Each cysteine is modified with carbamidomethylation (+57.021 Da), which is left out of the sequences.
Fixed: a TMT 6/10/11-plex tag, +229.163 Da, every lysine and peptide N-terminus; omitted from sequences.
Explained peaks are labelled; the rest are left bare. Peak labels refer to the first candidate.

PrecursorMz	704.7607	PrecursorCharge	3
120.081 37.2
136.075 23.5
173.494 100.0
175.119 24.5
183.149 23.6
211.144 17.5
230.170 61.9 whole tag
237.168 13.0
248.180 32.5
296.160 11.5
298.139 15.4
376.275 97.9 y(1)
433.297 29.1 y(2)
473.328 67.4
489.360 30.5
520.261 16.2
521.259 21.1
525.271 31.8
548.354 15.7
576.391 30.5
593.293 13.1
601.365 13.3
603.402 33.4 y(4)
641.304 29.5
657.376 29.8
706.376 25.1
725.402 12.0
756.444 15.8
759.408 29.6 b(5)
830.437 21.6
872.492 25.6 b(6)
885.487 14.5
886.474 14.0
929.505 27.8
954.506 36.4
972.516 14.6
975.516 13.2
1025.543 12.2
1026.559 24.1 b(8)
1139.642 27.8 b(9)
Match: AITQ[Deamidated]DLPGLLGSLGLGK [more likely than not]

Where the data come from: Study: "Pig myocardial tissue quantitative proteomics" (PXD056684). This sample is of Sus scrofa domesticus origin. Recorded for this sample: strain: Large White; material: myocardial tissue. Enzymatic digestion was performed using trypsin. How were the spectra acquired? On Orbitrap Fusion, using HCD.